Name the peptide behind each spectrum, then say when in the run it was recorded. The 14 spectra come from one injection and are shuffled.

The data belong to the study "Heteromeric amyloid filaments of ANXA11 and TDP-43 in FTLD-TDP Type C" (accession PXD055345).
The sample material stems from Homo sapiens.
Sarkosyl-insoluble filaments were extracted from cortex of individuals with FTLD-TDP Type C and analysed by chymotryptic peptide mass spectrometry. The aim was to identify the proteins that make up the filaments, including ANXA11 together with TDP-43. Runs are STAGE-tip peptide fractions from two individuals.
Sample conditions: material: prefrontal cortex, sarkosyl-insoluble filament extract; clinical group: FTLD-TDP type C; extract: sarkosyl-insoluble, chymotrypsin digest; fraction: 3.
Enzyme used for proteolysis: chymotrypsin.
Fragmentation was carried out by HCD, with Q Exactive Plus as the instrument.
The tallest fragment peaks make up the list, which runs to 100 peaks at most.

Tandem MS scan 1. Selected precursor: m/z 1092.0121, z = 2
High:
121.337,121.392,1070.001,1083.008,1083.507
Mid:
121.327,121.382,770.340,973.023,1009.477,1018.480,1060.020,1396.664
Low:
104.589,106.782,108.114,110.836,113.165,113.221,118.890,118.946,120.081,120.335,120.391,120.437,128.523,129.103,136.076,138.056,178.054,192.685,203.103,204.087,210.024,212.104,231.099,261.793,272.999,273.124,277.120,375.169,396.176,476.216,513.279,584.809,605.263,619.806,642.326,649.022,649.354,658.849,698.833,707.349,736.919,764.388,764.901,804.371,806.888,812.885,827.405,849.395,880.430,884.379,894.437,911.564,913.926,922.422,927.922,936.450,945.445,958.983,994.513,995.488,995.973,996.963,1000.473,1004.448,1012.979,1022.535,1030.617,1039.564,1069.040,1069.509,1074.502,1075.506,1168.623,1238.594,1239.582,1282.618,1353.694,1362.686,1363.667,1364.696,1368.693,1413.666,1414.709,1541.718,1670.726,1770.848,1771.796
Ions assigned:
m/z 120.08: imm F
m/z 136.08: imm Y
m/z 277.12: y2-H2O
m/z 375.17: internal PNY
m/z 396.18: y3
m/z 476.22: internal PNYT
m/z 513.28: b5
m/z 584.81: b10^2
m/z 642.33: b6
m/z 698.83: b12-NH3^2
m/z 707.35: b12^2
m/z 770.34: y6
m/z 804.37: b14-NH3^2
m/z 812.89: b14^2
m/z 884.38: y7
m/z 894.44: b15^2
m/z 913.93: y14^2
m/z 936.45: b16-NH3^2
m/z 1000.47: b17-H2O^2
m/z 1004.45: y16-NH3^2
m/z 1009.48: b17^2
m/z 1012.98: y16^2
m/z 1022.54: b9-NH3
m/z 1039.56: b9
m/z 1083.01: precursor-H2O^2
m/z 1083.51: precursor-NH3^2
m/z 1168.62: b10
m/z 1282.62: b11-NH3
m/z 1396.66: b12-NH3
m/z 1413.67: b12
m/z 1541.72: y12
m/z 1670.73: y13
m/z 1770.85: b15-NH3
Interpretation: GTPTREQIREMNPNYTEF - 0.99
Eluted at 66.0 min

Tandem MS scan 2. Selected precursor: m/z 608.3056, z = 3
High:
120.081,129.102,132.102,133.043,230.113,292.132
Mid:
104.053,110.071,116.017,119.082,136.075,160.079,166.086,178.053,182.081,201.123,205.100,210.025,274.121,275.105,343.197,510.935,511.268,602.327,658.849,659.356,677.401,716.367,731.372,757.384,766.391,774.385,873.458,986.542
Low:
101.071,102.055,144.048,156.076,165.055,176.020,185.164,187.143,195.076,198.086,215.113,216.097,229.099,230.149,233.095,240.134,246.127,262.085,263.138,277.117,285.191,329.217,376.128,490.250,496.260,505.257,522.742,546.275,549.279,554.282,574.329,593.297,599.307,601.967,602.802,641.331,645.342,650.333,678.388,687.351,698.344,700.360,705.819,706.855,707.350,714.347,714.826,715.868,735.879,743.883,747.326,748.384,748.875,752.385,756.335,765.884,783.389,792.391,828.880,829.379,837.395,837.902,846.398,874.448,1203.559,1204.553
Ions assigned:
m/z 102.06: imm E
m/z 132.10: y1
m/z 133.04: imm C(cam)
m/z 198.09: internal GGT-H2O
m/z 216.10: internal GGT
m/z 230.15: b2
m/z 274.12: y2-H2O
m/z 292.13: y2
m/z 329.22: b3
m/z 376.13: internal GGTC(cam)
m/z 593.30: b10-H2O^2
m/z 602.33: b5
m/z 650.33: b11-NH3^2
m/z 658.85: b11^2
m/z 659.36: b11^2 iso1
m/z 687.35: b12^2
m/z 706.86: b13-H2O^2
m/z 707.35: b13-NH3^2
m/z 714.35: b6-NH3
m/z 715.87: b13^2
m/z 716.37: b13^2 iso1
m/z 731.37: b6
m/z 757.38: b14-H2O^2
m/z 766.39: b14^2
m/z 837.40: b15-H2O^2
m/z 837.90: b15-NH3^2
m/z 846.40: b15^2
m/z 1203.56: y11-H2O
m/z 1204.55: y11-NH3
Interpretation: KTVC(cam)IEKNETLGGTC(cam)L - 0.99
Eluted at 56.2 min

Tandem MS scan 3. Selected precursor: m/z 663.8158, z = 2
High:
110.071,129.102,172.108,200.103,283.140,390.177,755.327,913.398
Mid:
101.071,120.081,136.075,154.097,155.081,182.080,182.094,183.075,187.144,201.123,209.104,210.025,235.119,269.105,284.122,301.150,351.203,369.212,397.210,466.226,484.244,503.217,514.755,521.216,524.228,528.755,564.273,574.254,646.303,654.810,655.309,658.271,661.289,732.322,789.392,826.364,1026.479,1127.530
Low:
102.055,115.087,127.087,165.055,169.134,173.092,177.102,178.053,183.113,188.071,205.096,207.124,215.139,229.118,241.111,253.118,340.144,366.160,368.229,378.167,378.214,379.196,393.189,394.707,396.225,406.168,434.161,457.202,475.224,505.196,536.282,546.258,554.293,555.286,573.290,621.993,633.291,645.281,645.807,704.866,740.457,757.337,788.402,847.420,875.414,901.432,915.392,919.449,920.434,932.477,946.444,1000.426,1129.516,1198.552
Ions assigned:
m/z 101.07: a1
m/z 110.07: imm H
m/z 136.08: imm Y
m/z 155.08: internal AT-H2O
m/z 172.11: a2
m/z 173.09: internal AT
m/z 182.08: y1
m/z 182.09: b2-H2O
m/z 183.08: b2-NH3
m/z 183.11: internal IS-H2O
m/z 187.14: internal TI-CO
m/z 200.10: b2
m/z 201.12: internal IS
m/z 207.12: internal PH-CO
m/z 209.10: internal HA
m/z 215.14: internal TI
m/z 235.12: internal PH
m/z 241.11: internal HM-CO
m/z 253.12: y2
m/z 269.11: internal HM
m/z 283.14: b3-H2O
m/z 284.12: b3-NH3
m/z 301.15: b3
m/z 340.14: internal MHA
m/z 366.16: internal PHM
m/z 369.21: internal ISAP
m/z 378.17: y6^2
m/z 390.18: y3
m/z 393.19: internal SAPH
m/z 394.71: b8-H2O^2
m/z 396.23: b4-H2O
m/z 397.21: b4-NH3
m/z 406.17: internal HMH
m/z 457.20: y8^2
m/z 484.24: b5-NH3
m/z 503.22: internal PHMH
m/z 521.22: y4
m/z 528.76: b10-H2O^2
m/z 554.29: b6-H2O
m/z 564.27: y10^2
m/z 574.25: internal PHMHA
m/z 654.81: precursor-H2O^2
m/z 655.31: precursor-NH3^2
m/z 658.27: y5
m/z 755.33: y6
m/z 788.40: b8-H2O
m/z 789.39: b8-NH3
m/z 826.36: y7
m/z 913.40: y8
m/z 919.45: b9-H2O
m/z 920.43: b9-NH3
m/z 1026.48: y9
m/z 1127.53: y10
Interpretation: QATISAPHMHAY - 0.99
Eluted at 44.7 min

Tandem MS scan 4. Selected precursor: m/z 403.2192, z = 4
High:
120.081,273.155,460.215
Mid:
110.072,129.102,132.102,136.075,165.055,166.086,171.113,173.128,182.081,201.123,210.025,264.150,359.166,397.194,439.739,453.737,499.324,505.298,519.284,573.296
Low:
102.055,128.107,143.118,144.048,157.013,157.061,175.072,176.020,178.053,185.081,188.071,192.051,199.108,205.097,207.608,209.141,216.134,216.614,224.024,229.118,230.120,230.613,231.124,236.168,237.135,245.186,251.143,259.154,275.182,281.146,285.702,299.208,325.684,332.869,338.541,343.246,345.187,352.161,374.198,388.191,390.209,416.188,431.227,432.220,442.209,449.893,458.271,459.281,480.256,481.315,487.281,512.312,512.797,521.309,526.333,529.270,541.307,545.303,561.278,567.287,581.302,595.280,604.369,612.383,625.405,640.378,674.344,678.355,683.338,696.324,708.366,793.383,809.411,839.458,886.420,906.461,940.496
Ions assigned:
m/z 110.07: imm H
m/z 132.10: y1
m/z 175.07: a2
m/z 230.61: b4^2
m/z 245.19: y2
m/z 359.17: b3
m/z 432.22: a4
m/z 442.21: b4-H2O
m/z 459.28: y4
m/z 460.22: b4
m/z 519.28: y9^2
m/z 545.30: a5
m/z 567.29: b10-H2O^2
m/z 573.30: b5
m/z 674.34: b12-H2O^2
m/z 683.34: b12^2
m/z 839.46: y7
m/z 886.42: b8
m/z 940.50: y8
Interpretation: SDRTIPTDKHVDLL - 0.99
Eluted at 55.0 min

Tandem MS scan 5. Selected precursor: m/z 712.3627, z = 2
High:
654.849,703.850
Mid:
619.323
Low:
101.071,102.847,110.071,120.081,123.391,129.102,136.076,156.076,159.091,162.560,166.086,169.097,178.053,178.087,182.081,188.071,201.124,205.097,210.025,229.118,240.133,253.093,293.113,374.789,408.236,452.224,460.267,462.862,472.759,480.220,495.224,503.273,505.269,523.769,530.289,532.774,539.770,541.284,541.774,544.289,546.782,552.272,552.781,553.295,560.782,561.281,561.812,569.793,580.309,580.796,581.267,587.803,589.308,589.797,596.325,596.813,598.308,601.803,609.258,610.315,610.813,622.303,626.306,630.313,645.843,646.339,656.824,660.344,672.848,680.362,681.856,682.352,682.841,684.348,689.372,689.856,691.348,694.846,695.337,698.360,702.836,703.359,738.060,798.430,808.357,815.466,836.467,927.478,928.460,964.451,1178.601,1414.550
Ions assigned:
m/z 101.07: imm Q
m/z 110.07: imm H
m/z 159.09: imm W
m/z 201.12: a2
m/z 205.10: y1
m/z 229.12: b2
m/z 408.24: y6^2
m/z 452.22: a5
m/z 460.27: y3
m/z 472.76: y7^2
m/z 480.22: b5
m/z 532.77: y8-NH3^2
m/z 541.28: y8^2
m/z 552.27: b10-NH3^2
m/z 560.78: b10^2
m/z 561.28: y9-NH3^2
m/z 569.79: y9^2
m/z 581.27: a6
m/z 589.31: y10-H2O^2
m/z 589.80: y10-NH3^2
m/z 598.31: y10^2
m/z 601.80: b11-NH3^2
m/z 609.26: b6
m/z 610.32: b11^2
m/z 645.84: y11-H2O^2
m/z 646.34: y11-NH3^2
m/z 654.85: y11^2
m/z 703.36: precursor-H2O^2
m/z 703.85: precursor-NH3^2
m/z 798.43: y6-NH3
m/z 808.36: b8
m/z 815.47: y6
m/z 927.48: y7-NH3
m/z 964.45: b9
Interpretation: DLGGHEQARRVW - 0.99
Eluted at 34.9 min

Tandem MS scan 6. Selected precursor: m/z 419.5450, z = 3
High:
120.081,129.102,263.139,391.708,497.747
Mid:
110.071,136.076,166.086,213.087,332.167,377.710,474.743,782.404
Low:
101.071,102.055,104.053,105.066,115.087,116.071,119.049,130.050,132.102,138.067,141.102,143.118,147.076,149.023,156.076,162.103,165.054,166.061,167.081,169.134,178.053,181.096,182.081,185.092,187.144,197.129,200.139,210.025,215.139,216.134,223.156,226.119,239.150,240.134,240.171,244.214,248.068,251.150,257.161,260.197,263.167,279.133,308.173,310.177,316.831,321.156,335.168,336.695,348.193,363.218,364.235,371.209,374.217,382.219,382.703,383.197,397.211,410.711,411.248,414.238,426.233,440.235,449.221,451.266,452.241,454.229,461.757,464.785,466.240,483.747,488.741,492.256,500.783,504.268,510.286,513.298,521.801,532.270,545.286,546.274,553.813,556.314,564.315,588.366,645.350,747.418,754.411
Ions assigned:
m/z 110.07: imm H
m/z 120.08: imm F
m/z 166.09: y1
m/z 185.09: internal PD-CO
m/z 213.09: internal PD
m/z 223.16: internal LH-CO
m/z 248.07: b2
m/z 251.15: internal LH
m/z 263.14: y2
m/z 382.70: b6-H2O^2
m/z 383.20: b6-NH3^2
m/z 391.71: b6^2
m/z 440.24: b7^2
m/z 488.74: b8-H2O^2
m/z 497.75: b8^2
m/z 504.27: a4
m/z 532.27: b4
m/z 546.27: b9^2
m/z 645.35: b5
m/z 754.41: a6
m/z 782.40: b6
Interpretation: SC(cam)KRLHPDPF - 0.99
Eluted at 30.2 min

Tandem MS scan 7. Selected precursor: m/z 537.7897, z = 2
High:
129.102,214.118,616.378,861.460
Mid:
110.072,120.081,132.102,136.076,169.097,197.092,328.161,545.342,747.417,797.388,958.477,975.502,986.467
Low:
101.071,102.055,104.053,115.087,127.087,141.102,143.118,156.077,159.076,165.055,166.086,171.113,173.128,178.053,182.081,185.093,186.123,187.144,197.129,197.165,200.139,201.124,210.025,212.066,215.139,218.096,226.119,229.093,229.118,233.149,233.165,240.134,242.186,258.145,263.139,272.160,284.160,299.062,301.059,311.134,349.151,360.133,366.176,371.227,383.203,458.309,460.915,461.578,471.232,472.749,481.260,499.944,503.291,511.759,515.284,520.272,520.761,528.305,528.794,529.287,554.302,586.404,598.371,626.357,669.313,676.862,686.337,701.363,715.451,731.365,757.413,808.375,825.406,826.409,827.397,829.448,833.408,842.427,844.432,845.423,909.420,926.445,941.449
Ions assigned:
m/z 104.05: imm M
m/z 132.10: y1
m/z 159.08: internal GT
m/z 186.12: a2
m/z 197.09: b2-NH3
m/z 214.12: b2
m/z 215.14: y2-H2O
m/z 229.09: internal NN
m/z 233.15: y2
m/z 240.13: internal VGT-H2O
m/z 258.15: internal VGT
m/z 272.16: y3-H2O
m/z 311.13: b3-NH3
m/z 328.16: b3
m/z 360.13: internal NNM
m/z 371.23: y4-H2O
m/z 545.34: y5
m/z 598.37: y6-H2O
m/z 616.38: y6
m/z 669.31: b6-NH3
m/z 686.34: b6
m/z 747.42: y7
m/z 825.41: b8-NH3
m/z 842.43: b8
m/z 844.43: y8-NH3
m/z 861.46: y8
m/z 926.45: b9-NH3
m/z 958.48: y9-NH3
m/z 975.50: y9
Interpretation: VNNMARVGTL - 0.99
Eluted at 49.2 min

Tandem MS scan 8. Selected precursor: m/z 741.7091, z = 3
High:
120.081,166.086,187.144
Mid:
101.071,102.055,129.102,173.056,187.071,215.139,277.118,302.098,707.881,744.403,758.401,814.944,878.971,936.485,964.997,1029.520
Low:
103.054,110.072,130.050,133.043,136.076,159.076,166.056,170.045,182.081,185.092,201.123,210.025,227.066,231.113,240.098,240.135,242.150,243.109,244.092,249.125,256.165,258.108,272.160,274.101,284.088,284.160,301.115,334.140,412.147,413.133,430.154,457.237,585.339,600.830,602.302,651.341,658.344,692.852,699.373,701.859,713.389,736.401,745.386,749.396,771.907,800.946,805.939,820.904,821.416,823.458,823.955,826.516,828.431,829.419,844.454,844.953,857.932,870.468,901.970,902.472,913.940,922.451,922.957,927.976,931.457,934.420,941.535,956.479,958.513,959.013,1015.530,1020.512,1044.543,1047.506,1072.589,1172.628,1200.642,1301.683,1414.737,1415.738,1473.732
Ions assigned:
m/z 101.07: imm Q
m/z 102.06: imm E
m/z 120.08: imm F
m/z 133.04: imm C(cam)
m/z 159.08: internal GE-CO
m/z 166.09: y1
m/z 173.06: internal DG
m/z 187.07: internal GE
m/z 187.14: a2
m/z 201.12: internal SL
m/z 215.14: b2
m/z 242.15: internal LQ
m/z 243.11: internal GGQ
m/z 244.09: internal QD
m/z 272.16: b3
m/z 277.12: y2-H2O
m/z 284.09: internal DGE-H2O
m/z 301.12: internal QDG
m/z 302.10: internal DGE
m/z 334.14: y3-H2O
m/z 430.15: internal QDGE
m/z 457.24: b5
m/z 585.34: b6
m/z 600.83: b11^2
m/z 658.34: b12^2
m/z 692.85: b13-H2O^2
m/z 701.86: b13^2
m/z 749.40: b14-H2O^2
m/z 758.40: b14^2
m/z 805.94: b15-H2O^2
m/z 814.94: b15^2
m/z 870.47: b16-NH3^2
m/z 878.97: b16^2
m/z 927.98: b17-NH3^2
m/z 931.46: b9
m/z 936.49: b17^2
m/z 956.48: b18-NH3^2
m/z 965.00: b18^2
m/z 1020.51: b19-H2O^2
m/z 1029.52: b19^2
m/z 1044.54: b10
m/z 1200.64: b11
Interpretation: TLGGQKC(cam)SVIRDSLLQDGEF - 0.99
Eluted at 87.9 min

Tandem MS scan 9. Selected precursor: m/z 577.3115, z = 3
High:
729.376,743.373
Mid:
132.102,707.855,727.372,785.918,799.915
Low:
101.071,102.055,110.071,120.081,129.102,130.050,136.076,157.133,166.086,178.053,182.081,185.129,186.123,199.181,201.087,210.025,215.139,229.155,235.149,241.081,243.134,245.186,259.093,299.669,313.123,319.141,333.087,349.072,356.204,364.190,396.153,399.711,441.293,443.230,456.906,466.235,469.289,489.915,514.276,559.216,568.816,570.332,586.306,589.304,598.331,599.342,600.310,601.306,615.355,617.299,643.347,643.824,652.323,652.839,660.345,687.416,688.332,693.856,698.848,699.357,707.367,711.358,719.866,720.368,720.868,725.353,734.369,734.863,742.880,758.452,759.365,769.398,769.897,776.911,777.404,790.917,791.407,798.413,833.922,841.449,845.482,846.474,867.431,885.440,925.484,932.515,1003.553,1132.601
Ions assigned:
m/z 101.07: imm Q
m/z 102.06: imm E
m/z 132.10: y1
m/z 157.13: internal AL-CO
m/z 185.13: internal AL
m/z 201.09: internal EA
m/z 215.14: internal LE-CO
m/z 235.15: b4^2
m/z 241.08: internal EE-H2O
m/z 243.13: internal LE
m/z 245.19: y2
m/z 259.09: internal EE
m/z 299.67: b5^2
m/z 356.20: b3
m/z 364.19: b6^2
m/z 399.71: b7^2
m/z 441.29: a4
m/z 469.29: b4
m/z 570.33: a5
m/z 598.33: b5
m/z 600.31: b11^2
m/z 643.82: b12^2
m/z 687.42: y6
m/z 698.85: b13-H2O^2
m/z 707.86: b13^2
m/z 727.37: b6
m/z 734.37: b14-H2O^2
m/z 734.86: b14-NH3^2
m/z 743.37: b14^2
m/z 758.45: y7
m/z 790.92: b15-H2O^2
m/z 791.41: b15-NH3^2
m/z 798.41: b7
m/z 799.92: b15^2
m/z 845.48: y8
m/z 867.43: b8-H2O
m/z 885.44: b8
m/z 932.52: y9
m/z 1003.55: y10
m/z 1132.60: y11
Interpretation: RAQLEEASSARSQALL - 0.99
Eluted at 50.7 min

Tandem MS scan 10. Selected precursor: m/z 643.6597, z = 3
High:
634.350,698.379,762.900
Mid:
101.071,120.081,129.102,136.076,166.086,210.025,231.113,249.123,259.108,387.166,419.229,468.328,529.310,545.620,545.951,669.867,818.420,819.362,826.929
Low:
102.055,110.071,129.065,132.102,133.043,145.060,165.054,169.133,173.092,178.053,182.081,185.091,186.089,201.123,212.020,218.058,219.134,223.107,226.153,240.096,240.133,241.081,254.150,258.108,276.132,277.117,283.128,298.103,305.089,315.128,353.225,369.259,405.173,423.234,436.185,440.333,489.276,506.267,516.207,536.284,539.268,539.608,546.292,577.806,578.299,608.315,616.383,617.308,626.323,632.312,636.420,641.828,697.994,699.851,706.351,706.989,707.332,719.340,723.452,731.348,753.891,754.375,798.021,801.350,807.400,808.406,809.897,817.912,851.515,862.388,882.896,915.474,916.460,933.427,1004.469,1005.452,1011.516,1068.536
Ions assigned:
m/z 101.07: imm Q
m/z 102.06: a1
m/z 120.08: imm F
m/z 129.07: internal GA
m/z 132.10: y1
m/z 133.04: imm C(cam)
m/z 185.09: internal SP
m/z 201.12: y2-H2O
m/z 219.13: y2
m/z 240.10: internal QE-H2O
m/z 249.12: a2
m/z 258.11: internal QE
m/z 259.11: b2-H2O
m/z 276.13: internal FQ
m/z 277.12: b2
m/z 315.13: internal QEG
m/z 387.17: b3-H2O
m/z 405.17: b3
m/z 516.21: b4-H2O
m/z 536.28: y9^2
m/z 632.31: y5
m/z 634.35: y11^2
m/z 669.87: y12^2
m/z 698.38: y13^2
m/z 719.34: y6
m/z 753.89: y14-H2O^2
m/z 754.38: y14-NH3^2
m/z 762.90: y14^2
m/z 817.91: y15-H2O^2
m/z 818.42: y7
m/z 826.93: y15^2
m/z 915.47: y8
Interpretation: EFQEGAPVRPVSPRC(cam)SL - 0.99
Probable co-eluting peptide: RLVVPASQC(cam)GSL, 2+, precursor 643.85. Ions: b3 369.26, y4 436.19, b4 468.33, b6 636.42, b7 723.45, y8 819.36
Eluted at 58.8 min

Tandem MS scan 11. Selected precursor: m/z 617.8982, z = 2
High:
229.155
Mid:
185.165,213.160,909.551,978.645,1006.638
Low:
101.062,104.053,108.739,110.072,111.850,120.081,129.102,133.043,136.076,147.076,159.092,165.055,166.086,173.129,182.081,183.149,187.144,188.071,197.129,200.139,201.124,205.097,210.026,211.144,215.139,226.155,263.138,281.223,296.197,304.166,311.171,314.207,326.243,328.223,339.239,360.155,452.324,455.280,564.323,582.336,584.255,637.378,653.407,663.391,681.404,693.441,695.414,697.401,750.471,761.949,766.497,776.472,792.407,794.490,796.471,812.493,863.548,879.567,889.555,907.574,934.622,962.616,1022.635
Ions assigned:
m/z 173.13: internal TV-CO
m/z 185.17: a2
m/z 187.14: internal IT-CO
m/z 197.13: internal VP
m/z 201.12: internal TV
m/z 211.14: y2-H2O
m/z 213.16: b2
m/z 215.14: internal IT
m/z 229.16: y2
m/z 296.20: internal ITV-H2O
m/z 314.21: internal ITV
m/z 326.24: b3
m/z 328.22: y3
m/z 455.28: y8^2
m/z 582.34: internal PNRIT
m/z 681.40: internal PNRITV
m/z 693.44: b6
m/z 794.49: y7-H2O
m/z 812.49: y7
m/z 889.56: b8-H2O
m/z 907.57: b8
m/z 909.55: y8
m/z 978.65: a9
m/z 1006.64: b9
m/z 1022.64: y9
Interpretation: LVLPNRITVPL - 0.98
Eluted at 96.3 min

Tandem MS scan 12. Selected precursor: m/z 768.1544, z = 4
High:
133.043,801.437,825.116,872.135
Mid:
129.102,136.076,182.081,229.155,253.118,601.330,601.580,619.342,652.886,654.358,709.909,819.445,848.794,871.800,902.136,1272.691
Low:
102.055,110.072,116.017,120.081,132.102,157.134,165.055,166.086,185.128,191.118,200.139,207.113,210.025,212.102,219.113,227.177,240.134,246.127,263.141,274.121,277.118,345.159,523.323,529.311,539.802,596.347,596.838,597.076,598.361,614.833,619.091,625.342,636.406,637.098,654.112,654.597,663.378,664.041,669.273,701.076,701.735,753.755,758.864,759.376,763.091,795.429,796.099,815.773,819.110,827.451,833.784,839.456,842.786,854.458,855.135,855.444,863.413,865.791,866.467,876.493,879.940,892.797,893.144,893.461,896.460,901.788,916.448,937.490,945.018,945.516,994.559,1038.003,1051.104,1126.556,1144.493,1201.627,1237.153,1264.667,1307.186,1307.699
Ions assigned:
m/z 102.06: imm E
m/z 110.07: imm H
m/z 133.04: imm C(cam)
m/z 136.08: imm Y
m/z 157.13: internal IA-CO
m/z 182.08: y1
m/z 185.13: internal IA
m/z 200.14: b2
m/z 212.10: internal NP
m/z 227.18: internal IL
m/z 246.13: internal C(cam)I-CO
m/z 253.12: y2
m/z 274.12: internal C(cam)I
m/z 345.16: internal AC(cam)I
m/z 529.31: b5
m/z 539.80: b10^2
m/z 596.35: b11^2
m/z 652.89: b12^2
m/z 663.38: b18^3
m/z 701.08: b19^3
m/z 709.91: b13^2
m/z 763.09: b21^3
m/z 801.44: b22^3
m/z 825.12: b23^3
m/z 848.79: b24^3
m/z 876.49: b8
m/z 902.14: b25^3
m/z 945.02: b17^2
m/z 945.52: b17^2 iso1
m/z 994.56: b18^2
m/z 1051.10: b19^2
m/z 1237.15: b23^2
m/z 1272.69: b24^2
Interpretation: AKNSKPIHTTILNPHVHVIGEDAAC(cam)IAY - 0.99
Eluted at 78.4 min

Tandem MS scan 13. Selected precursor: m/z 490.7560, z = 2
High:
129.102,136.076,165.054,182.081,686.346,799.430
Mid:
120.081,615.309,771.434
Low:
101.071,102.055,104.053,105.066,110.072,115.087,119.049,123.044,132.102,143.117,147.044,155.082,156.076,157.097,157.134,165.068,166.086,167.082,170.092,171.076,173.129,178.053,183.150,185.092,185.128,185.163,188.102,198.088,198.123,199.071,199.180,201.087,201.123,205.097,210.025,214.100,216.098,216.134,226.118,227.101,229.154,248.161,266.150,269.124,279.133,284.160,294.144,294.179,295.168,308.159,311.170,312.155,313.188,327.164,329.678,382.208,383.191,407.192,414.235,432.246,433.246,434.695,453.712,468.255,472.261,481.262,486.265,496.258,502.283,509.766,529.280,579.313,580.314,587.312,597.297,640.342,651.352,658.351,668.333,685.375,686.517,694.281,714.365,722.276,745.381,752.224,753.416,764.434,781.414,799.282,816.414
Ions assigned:
m/z 102.06: a1
m/z 136.08: imm Y
m/z 157.13: internal AL-CO
m/z 173.13: internal TV-CO
m/z 182.08: y1
m/z 185.13: internal AL
m/z 201.09: internal EA
m/z 201.12: internal TV
m/z 269.12: b2-NH3
m/z 295.17: y2
m/z 308.16: b5^2
m/z 468.26: b4-H2O
m/z 486.27: b4
m/z 587.31: a5
m/z 597.30: b5-H2O
m/z 615.31: b5
m/z 658.35: a6
m/z 668.33: b6-H2O
m/z 686.35: b6
m/z 771.43: a7
m/z 781.41: b7-H2O
m/z 799.43: b7
Interpretation: ERTVEALY - 0.90
Eluted at 46.1 min

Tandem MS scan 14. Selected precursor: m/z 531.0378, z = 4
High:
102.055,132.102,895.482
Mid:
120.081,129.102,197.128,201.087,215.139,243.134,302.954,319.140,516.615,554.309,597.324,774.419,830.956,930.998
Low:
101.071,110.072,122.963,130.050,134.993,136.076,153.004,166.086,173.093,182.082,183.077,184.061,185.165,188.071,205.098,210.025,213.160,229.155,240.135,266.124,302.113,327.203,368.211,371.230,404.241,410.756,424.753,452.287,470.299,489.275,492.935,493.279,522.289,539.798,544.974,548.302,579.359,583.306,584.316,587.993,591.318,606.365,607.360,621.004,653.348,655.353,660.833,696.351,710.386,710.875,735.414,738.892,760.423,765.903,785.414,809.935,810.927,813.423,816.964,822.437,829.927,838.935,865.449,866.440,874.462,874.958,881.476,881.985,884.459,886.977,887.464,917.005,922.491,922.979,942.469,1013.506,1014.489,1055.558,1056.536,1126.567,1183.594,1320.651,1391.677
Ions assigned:
m/z 101.07: imm Q
m/z 102.06: imm E
m/z 110.07: imm H
m/z 132.10: y1
m/z 173.09: internal EA-CO
m/z 183.08: internal EA-H2O
m/z 201.09: internal EA
m/z 215.14: a2
m/z 243.13: b2
m/z 266.12: internal HQ
m/z 368.21: b6^2
m/z 371.23: b3
m/z 424.75: b7^2
m/z 452.29: b4-H2O
m/z 470.30: b4
m/z 489.28: b8^2
m/z 492.94: b12^3
m/z 516.62: b13^3
m/z 539.80: b9^2
m/z 554.31: b14^3
m/z 579.36: a5
m/z 597.32: b15^3
m/z 607.36: b5
m/z 621.00: b16^3
m/z 735.41: b6
m/z 765.90: b13-NH3^2
m/z 774.42: b13^2
m/z 830.96: b14^2
m/z 886.98: b15-NH3^2
m/z 895.48: b15^2
m/z 922.49: b16-NH3^2
m/z 931.00: b16^2
Interpretation: IEKVHQLETQNRALEAEL - 0.99
Eluted at 61.8 min